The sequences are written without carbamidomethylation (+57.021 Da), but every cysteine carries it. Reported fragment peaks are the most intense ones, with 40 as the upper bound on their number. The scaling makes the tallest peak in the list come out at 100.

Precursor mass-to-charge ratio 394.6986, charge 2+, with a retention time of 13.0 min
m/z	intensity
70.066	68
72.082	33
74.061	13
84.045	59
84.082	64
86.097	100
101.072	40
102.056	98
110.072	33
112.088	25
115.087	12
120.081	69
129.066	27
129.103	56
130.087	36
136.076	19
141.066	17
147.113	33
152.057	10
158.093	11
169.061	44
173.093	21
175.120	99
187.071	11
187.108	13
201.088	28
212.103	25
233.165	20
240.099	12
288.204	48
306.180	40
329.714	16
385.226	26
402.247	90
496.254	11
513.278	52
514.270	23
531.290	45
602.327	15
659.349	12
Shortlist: {"EGAENLR": "high"}
Modified residues: none; Elemental formula: C31H53N11O13; Calculated mass: 787.3824 Da; Backbone bonds with an ion: 6 of 6; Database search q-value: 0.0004; Neutral mass: 787.383 Da; Order not fixed by the main ion series: none
Annotated peaks: 86.097 -> Imm-L/I | 175.120 -> y1+ | 102.056 -> a1+ | 402.247 -> y3+ | 84.045 -> Imm-E-H2O | 513.278 -> y4-H2O+ | 288.204 -> y2+ | 531.290 -> y4+ | 169.061 -> b2-H2O+ | 101.072 -> internal GA-CO | 201.088 -> internal AE | 129.066 -> internal GA | 112.088 -> Imm-R-NH3 | 173.093 -> internal AE-CO | 602.327 -> y5+ | 659.349 -> y6+ | 240.099 -> b3-H2O+ | 158.093 -> y1-NH3+ | 187.071 -> b2+

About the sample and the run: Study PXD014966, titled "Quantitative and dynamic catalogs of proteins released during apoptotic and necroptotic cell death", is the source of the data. Sampled organism(s): Homo sapiens. Sample conditions: treatment: vehicle (DMSO); time: 7 h; method: label-free. For digestion, trypsin was used. The data were collected using HCD fragmentation.